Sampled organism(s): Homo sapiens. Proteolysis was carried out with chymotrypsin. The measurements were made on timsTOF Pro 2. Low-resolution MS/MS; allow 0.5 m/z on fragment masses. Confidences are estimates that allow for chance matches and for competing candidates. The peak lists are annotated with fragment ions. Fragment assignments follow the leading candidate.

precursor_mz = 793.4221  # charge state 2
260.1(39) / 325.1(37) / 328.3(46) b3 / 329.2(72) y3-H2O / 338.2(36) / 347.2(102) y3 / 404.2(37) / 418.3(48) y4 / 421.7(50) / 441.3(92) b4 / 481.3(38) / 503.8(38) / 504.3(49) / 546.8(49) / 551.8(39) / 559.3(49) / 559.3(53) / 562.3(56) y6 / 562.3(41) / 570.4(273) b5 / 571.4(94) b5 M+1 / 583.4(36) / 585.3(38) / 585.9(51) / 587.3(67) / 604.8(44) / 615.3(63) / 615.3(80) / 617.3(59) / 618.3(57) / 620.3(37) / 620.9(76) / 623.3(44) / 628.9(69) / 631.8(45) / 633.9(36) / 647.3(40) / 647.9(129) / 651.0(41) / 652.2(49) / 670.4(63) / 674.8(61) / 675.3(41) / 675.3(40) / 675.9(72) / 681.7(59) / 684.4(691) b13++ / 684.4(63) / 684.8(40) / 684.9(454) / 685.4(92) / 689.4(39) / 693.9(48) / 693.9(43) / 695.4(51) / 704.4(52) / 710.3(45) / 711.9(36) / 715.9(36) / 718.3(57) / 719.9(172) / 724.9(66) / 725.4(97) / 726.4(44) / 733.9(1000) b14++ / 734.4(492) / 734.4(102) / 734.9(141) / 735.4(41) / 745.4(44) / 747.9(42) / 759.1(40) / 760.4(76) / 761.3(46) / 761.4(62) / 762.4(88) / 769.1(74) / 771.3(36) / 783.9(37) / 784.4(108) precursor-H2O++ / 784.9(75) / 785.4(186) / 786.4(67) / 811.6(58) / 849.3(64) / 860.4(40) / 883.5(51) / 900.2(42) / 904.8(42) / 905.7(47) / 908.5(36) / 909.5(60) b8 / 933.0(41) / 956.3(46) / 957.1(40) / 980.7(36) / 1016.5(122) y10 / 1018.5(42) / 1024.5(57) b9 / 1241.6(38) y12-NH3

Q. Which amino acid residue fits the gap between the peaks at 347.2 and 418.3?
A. The distance between the peaks is 71.1, which fits the residue mass of alanine (A), 71.0.

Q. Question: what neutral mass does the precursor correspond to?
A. By the relation M = (m/z − 1.00728) × 2, M is 1584.830 Da.

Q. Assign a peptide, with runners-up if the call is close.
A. AKKIEPELDGSAQVT (0.99)

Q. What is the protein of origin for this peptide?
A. Glucose-6-phosphate isomerase (GPI, P06744), residues 522 to 536.